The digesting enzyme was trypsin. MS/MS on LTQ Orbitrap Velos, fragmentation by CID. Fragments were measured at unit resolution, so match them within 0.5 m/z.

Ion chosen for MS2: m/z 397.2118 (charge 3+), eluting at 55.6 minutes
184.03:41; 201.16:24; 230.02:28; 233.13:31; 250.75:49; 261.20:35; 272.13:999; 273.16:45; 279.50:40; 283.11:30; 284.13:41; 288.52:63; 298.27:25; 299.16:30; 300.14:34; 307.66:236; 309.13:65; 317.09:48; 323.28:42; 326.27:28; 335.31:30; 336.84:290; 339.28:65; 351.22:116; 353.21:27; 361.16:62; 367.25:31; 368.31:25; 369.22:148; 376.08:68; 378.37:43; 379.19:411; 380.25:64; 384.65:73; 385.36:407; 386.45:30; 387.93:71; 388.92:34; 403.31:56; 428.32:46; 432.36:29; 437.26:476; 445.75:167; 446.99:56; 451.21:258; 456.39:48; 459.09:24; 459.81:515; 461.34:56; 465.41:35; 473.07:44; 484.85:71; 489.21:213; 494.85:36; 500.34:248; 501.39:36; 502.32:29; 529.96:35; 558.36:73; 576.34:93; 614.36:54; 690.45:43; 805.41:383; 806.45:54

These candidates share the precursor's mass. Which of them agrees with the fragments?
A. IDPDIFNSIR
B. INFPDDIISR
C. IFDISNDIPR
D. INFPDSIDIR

The answer is C, IFDISNDIPR. Per candidate, the matched b and y ions number 4 for A, 0 for B, 14 for C and 2 for D.

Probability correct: 0.99
Fragment assignments:
272.13,y2
385.36,y3
500.34,y4
614.36,y5
307.66,y5++
351.22,y6++
261.20,b2
376.08,b3
489.21,b4
576.34,b5
690.45,b6
805.41,b7
459.81,b8++
336.84,b6-H2O++
451.21,b8-H2O++ or b8-NH3++
386.45,y3 isotope
501.39,y4 isotope
806.45,b7 isotope